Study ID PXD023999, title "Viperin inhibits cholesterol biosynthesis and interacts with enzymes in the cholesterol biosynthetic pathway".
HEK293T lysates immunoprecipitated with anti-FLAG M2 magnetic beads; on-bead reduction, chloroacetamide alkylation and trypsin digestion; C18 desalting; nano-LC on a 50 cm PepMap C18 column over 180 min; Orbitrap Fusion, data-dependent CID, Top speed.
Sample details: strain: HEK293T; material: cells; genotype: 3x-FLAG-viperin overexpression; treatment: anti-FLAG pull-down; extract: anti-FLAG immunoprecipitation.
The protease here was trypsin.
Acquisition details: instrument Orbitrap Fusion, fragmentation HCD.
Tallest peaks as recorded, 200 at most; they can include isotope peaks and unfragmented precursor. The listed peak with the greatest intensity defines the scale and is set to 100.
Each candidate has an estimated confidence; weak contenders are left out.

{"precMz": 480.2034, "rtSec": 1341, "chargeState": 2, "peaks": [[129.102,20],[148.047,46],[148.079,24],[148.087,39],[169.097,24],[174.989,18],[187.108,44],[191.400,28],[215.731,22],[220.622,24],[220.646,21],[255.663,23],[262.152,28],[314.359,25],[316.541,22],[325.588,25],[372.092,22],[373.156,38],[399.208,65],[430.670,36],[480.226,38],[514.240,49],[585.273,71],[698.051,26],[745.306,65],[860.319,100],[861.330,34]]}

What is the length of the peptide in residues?
Its length is 8 residues.

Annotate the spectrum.
262.152 y2 +SR
399.208 y3 +H
514.240 y4 +D
585.273 y5 +A
745.306 y6 +C[Carbamidomethyl]
373.156 y6++
430.670 y7++ +D
187.108 a2

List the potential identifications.
1. VDC[Carbamidomethyl]ADHSR 99%

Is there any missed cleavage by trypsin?
No site was missed.

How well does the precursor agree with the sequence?
The calculated m/z comes out at 480.2036, for an error of -0.4 ppm.